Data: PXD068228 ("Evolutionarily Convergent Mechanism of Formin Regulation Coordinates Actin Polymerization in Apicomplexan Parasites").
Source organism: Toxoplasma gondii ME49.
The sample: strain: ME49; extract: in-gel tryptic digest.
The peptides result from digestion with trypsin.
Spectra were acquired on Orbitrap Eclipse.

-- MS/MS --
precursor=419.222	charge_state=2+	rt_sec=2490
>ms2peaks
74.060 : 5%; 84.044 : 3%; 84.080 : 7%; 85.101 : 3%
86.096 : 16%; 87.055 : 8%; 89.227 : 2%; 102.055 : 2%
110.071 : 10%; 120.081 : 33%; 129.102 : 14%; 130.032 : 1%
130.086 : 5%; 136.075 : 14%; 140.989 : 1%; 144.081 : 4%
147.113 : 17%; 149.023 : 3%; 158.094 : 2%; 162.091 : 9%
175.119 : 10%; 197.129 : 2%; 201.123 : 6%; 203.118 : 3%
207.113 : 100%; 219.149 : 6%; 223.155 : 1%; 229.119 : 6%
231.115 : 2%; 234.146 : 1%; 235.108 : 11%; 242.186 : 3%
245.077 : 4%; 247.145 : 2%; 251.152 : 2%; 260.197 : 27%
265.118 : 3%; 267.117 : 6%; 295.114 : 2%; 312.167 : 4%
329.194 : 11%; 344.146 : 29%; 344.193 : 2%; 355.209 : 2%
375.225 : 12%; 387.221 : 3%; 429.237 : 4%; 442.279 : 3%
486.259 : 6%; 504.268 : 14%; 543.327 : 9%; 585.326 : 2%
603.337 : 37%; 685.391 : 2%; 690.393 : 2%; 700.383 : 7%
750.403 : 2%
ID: SFVEDLK - 99%
Modified residues: none; Calculated mass: 836.4280 Da; Cleavages seen: 6 of 6; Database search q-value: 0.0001; Protein match: Glycylpeptide N-tetradecanoyltransferase (TGME49_209160, A0A125YVL2); Protein positions: 427-433; Neutral mass: 836.429 Da; Stretches of unproven order: none
Fragment matches: y1 at 147.113, y2 at 260.197, y3 at 375.225, y4 at 504.268, y5 at 603.337, y6 at 750.403, b2 at 235.108, y1-18 at 129.102, y1-17 at 130.086, y2-18 at 242.186, y4-18 at 486.259, y5-18 at 585.326, a2 at 207.113, internal-VE-28 at 201.123, internal-FV-28 at 219.149, internal-VE at 229.119, internal-ED at 245.077, internal-FV at 247.145, internal-VED at 344.146, immonium E-18 at 84.044, immonium K-17 at 84.080, immonium L/I at 86.096, immonium E at 102.055, immonium F at 120.081
Likely also present: M(+15.99)FTIPGR (2+), giving y1 at 175.119, b2 at 295.114, y3 at 329.194, y4 at 442.279, y5 at 543.327, y6 at 690.393